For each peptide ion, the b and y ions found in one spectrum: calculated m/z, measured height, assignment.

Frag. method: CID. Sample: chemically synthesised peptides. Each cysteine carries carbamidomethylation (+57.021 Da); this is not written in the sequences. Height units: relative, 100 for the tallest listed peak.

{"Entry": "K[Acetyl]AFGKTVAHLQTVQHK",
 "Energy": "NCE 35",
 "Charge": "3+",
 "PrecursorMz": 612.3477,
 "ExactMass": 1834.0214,
 "mz_values": [195.11, 242.15, 256.15, 284.17, 287.67, 338.19, 370.71, 387.73, 389.22, 412.23, 423.25, 427.25, 446.24, 491.78, 495.78, 511.30, 531.30, 548.32, 574.33, 580.83, 631.35, 662.87, 675.38, 695.40, 712.41, 723.91, 740.40, 774.45, 776.44, 797.45, 832.97, 845.49, 853.49, 982.55, 990.55, 1061.59, 1095.63, 1423.81],
 "intensity_values": [2, 19, 3, 9, 1, 2, 6, 3, 25, 14, 4, 10, 6, 50, 15, 14, 14, 58, 12, 22, 15, 14, 3, 5, 17, 38, 33, 8, 70, 83, 11, 100, 66, 21, 4, 4, 10, 1],
 "assignment": ["b3++", "b2+", "y4++", "y2+", "b5++", "b6++", "y6++", "b7++", "b3+", "y3+", "b8++", "y7++", "b4+", "b9++", "y8++", "y4+", "y9++", "b10++", "b5+", "y10++", "y11++", "b12++", "b6+", "y12++", "b13++", "y13++", "y6+", "b7+", "b14++", "y14++", "y15++", "b8+", "y7+", "b9+", "y8+", "y9+", "b10+", "b13+"]}

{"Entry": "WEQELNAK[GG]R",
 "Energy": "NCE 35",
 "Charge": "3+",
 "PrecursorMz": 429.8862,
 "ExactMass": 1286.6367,
 "mz_values": [175.12, 209.13, 244.65, 301.67, 316.13, 358.21, 417.26, 422.74, 444.19, 486.76, 488.29, 551.29, 557.27, 573.23, 602.34, 686.31, 715.42, 800.36],
 "intensity_values": [20, 4, 27, 66, 36, 47, 73, 12, 7, 60, 90, 45, 24, 86, 100, 20, 4, 10],
 "assignment": ["y1+", "y2++", "y3++", "y4++", "b2+", "y5++", "y2+", "y6++", "b3+", "y7++", "y3+", "y8++", "b8++", "b4+", "y4+", "b5+", "y5+", "b6+"]}

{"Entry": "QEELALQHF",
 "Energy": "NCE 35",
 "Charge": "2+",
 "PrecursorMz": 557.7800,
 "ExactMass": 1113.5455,
 "mz_values": [166.09, 258.11, 303.15, 364.71, 387.15, 429.23, 431.20, 475.24, 493.75, 500.24, 544.29, 571.27, 615.32, 684.36, 728.41, 812.41, 857.45, 949.47, 986.49],
 "intensity_values": [11, 8, 19, 2, 6, 6, 40, 36, 4, 8, 100, 3, 79, 6, 19, 3, 17, 17, 2],
 "assignment": ["y1+", "b2+", "y2+", "y6++", "b3+", "y7++", "y3+", "b8++", "y8++", "b4+", "y4+", "b5+", "y5+", "b6+", "y6+", "b7+", "y7+", "b8+", "y8+"]}

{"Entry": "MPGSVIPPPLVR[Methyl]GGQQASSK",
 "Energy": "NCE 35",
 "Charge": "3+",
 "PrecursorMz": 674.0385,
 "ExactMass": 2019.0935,
 "mz_values": [373.15, 472.22, 585.31, 621.35, 658.38, 718.40, 774.95, 824.48, 868.00, 896.51, 945.03],
 "intensity_values": [1, 4, 10, 2, 2, 100, 38, 5, 4, 6, 5],
 "assignment": ["b4+", "b5+", "b6+", "y12++", "b13++", "y14++", "y15++", "y16++", "y17++", "y18++", "y19++"]}

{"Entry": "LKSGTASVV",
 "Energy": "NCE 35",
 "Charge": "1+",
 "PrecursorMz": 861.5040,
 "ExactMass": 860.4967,
 "mz_values": [386.24, 487.29, 558.32, 620.33, 645.36, 744.43, 748.42],
 "intensity_values": [3, 3, 14, 6, 15, 100, 2],
 "assignment": ["b4+", "b5+", "b6+", "y7+", "b7+", "b8+", "y8+"]}

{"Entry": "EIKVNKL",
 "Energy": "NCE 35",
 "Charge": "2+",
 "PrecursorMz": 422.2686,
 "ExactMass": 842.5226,
 "mz_values": [356.72, 357.75, 584.34, 601.40, 712.44],
 "intensity_values": [75, 100, 50, 25, 50],
 "assignment": ["b6++", "y6++", "b5+", "y5+", "b6+"]}

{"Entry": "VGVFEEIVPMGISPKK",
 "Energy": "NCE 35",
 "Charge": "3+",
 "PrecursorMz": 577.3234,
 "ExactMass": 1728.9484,
 "mz_values": [256.17, 372.26, 403.23, 429.25, 459.29, 478.78, 532.28, 535.33, 599.85, 629.40, 661.32, 664.37, 737.90, 760.44, 774.40, 787.44, 815.95, 857.49, 873.47],
 "intensity_values": [6, 2, 2, 39, 3, 6, 2, 6, 12, 5, 3, 30, 100, 2, 32, 37, 51, 14, 10],
 "assignment": ["b3+", "y3+", "b4+", "y8++", "y4+", "y9++", "b5+", "y10++", "y11++", "y6+", "b6+", "y12++", "y13++", "y7+", "b7+", "y14++", "y15++", "y8+", "b8+"]}

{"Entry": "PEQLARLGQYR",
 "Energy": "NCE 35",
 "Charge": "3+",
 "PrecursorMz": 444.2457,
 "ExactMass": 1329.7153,
 "mz_values": [227.10, 348.20, 355.16, 396.73, 432.25, 433.25, 488.79, 523.26, 552.82, 617.34, 636.35],
 "intensity_values": [8, 2, 4, 2, 8, 4, 12, 2, 100, 57, 2],
 "assignment": ["b2+", "b6++", "b3+", "y6++", "y7++", "b8++", "y8++", "y4+", "y9++", "y10++", "y5+"]}

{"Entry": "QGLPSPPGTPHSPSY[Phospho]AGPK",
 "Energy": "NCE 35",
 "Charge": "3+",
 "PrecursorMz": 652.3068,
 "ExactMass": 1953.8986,
 "mz_values": [299.17, 483.26, 512.22, 560.74, 578.79, 611.27, 639.78, 688.31, 736.83, 780.35, 799.34, 828.87, 885.42, 886.37, 904.90, 913.93],
 "intensity_values": [19, 1, 1, 5, 2, 1, 2, 3, 40, 5, 3, 100, 17, 9, 1, 1],
 "assignment": ["b3+", "b5+", "y9++", "y10++", "b12++", "y11++", "y12++", "y13++", "y14++", "y15++", "y7+", "y16++", "y17++", "y8+", "b18++", "y18++"]}